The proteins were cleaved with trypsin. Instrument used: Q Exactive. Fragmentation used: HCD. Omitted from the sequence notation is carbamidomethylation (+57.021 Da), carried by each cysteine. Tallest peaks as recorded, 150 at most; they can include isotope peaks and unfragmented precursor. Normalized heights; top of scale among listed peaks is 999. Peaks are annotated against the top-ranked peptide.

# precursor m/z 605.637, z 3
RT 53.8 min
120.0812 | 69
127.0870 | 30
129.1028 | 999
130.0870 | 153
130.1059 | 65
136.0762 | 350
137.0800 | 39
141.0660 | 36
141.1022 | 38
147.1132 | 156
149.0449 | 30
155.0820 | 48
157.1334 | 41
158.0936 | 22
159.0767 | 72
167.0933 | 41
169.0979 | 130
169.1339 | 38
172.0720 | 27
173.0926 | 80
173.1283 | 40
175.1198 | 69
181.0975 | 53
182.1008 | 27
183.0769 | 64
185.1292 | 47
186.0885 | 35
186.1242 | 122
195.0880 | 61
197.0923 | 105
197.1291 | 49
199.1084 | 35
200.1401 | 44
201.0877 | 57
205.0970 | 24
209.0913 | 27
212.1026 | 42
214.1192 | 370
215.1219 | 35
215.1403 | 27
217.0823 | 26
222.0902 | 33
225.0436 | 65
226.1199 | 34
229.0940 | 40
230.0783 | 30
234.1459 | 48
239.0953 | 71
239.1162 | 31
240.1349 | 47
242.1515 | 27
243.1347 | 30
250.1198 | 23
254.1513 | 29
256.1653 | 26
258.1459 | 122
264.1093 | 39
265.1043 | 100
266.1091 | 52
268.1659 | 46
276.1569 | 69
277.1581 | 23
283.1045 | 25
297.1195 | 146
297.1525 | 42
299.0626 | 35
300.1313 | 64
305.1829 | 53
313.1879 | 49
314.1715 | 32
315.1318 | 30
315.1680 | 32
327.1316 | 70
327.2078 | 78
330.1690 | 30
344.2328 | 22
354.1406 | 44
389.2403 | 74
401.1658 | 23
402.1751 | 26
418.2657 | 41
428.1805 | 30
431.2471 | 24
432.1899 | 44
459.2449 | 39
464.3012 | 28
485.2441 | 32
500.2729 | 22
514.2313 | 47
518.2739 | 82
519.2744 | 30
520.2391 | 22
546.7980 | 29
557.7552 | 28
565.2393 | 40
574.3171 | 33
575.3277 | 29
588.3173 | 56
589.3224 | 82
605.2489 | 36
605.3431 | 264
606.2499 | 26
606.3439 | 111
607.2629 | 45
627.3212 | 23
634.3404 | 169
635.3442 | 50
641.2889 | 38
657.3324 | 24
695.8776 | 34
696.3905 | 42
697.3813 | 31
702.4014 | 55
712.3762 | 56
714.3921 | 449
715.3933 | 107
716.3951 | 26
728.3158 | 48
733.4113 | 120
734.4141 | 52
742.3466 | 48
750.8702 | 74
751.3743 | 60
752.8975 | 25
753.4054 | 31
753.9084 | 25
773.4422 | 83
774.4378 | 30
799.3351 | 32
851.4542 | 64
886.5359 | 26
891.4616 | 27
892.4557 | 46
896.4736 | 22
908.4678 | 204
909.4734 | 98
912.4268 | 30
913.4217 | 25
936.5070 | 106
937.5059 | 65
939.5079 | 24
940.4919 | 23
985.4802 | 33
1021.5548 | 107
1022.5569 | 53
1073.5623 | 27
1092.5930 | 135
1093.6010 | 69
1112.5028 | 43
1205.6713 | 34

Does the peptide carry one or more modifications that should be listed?
No reportable modification.

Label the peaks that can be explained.
| m/z | ion |
|---|---|
| 147.1132 | y1 +K |
| 276.1569 | y2 +E |
| 389.2403 | y3 +L |
| 518.2739 | y4 +E |
| 589.3224 | y5 +A |
| 702.4014 | y6 +L |
| 773.4422 | y7 +A |
| 936.5070 | y8 +Y |
| 1073.5623 | y9 +H |
| 750.8702 | y13^2 |
| 315.1680 | b3 +DAK |
| 641.2889 | b6 +PND |
| 742.3466 | b7 +T |
| 129.1028 | y1-18 |
| 130.0870 | y1-17 |
| 258.1459 | y2-18 |
| 500.2729 | y4-18 |
| 297.1525 | b3-18 |
| 159.0767 | a2 |
| 256.1653 | int(ALA) |
| 314.1715 | int(LAE) |
| 327.1316 | int(PND) |
| 354.1406 | int(DTH) |
| 402.1751 | int(THY) |
| 428.1805 | int(PNDT) |
| 565.2393 | int(PNDTH) |
| 136.0762 | imm. Y |
| 130.1059 | y1-18 isotope |
| 137.0800 | imm. Y isotope |
| 277.1581 | y2 isotope |
| 519.2744 | y4 isotope |
| 751.3743 | y13^2 isotope |
| 937.5059 | y8 isotope |

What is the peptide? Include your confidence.
DAKPNDTHYALAELEK
Reliability: 0.99
Also possible: -
Probable second peptide in the scan: VNVNGGAIALGHPVGASGAR, charge 3, m/z 606.33; its peaks: y1 175.1198, b2 214.1192, b3 313.1879, y8 714.3921, y9 851.4542, y10 908.4678, y11 1021.5548, y12 1092.5930, y13 1205.6713